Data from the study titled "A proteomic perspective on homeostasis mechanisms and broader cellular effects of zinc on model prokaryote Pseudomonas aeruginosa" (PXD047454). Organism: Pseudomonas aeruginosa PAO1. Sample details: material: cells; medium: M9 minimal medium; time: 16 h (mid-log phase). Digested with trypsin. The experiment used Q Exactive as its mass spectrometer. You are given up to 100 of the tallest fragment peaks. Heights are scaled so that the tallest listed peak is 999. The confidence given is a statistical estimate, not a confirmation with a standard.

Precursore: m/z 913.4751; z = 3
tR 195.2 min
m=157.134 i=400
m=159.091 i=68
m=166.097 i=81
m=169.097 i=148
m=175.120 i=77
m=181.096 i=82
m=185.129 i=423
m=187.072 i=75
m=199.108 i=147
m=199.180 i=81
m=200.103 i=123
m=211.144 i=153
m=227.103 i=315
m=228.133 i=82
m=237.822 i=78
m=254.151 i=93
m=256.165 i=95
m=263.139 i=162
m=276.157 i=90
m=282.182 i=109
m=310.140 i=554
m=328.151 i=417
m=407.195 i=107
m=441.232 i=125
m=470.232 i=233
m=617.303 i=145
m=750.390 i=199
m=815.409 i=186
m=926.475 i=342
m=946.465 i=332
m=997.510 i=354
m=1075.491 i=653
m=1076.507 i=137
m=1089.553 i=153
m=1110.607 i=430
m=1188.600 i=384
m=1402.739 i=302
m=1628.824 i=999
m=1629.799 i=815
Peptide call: APLISVNC[+57.0215]AAIPETLIESELFGHEK
Probability: 99%
PTMs: carbamidomethylation on C8 | Molecular formula: C122H196N30O39S | Theoretical neutral mass: 2737.3997 Da | Precursor error: +1.4 ppm | Matched intensity: 73% | Backbone bonds with an ion: 12 of 24 | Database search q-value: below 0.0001 | Protein: Alginate biosynthesis transcriptional regulatory protein AlgB (cbrB, Q9HV73) | Organism: Pseudomonas aeruginosa | Residues whose order the peaks leave open: A1-P2, I4-A9, P12-E13, T14-L15, S18-L20, G22-H23, E24-K25
Fragment annotation:
m/z 157.13: int(AI-28)
m/z 169.10: b2
m/z 185.13: int(AI)
m/z 199.11: int(PE-28)
m/z 211.14: int(PL)
m/z 227.10: int(PE)
m/z 256.17: int(AAI)
m/z 276.16: y2
m/z 282.18: b3
m/z 310.14: int(PET-18)
m/z 328.15: int(PET)
m/z 441.23: int(IPET)
m/z 470.23: y4
m/z 617.30: y5
m/z 926.48: b9
m/z 946.47: y8
m/z 997.51: b10
m/z 1075.49: y9
m/z 1110.61: b11
m/z 1188.60: y10
m/z 1402.74: y12
m/z 1628.82: y14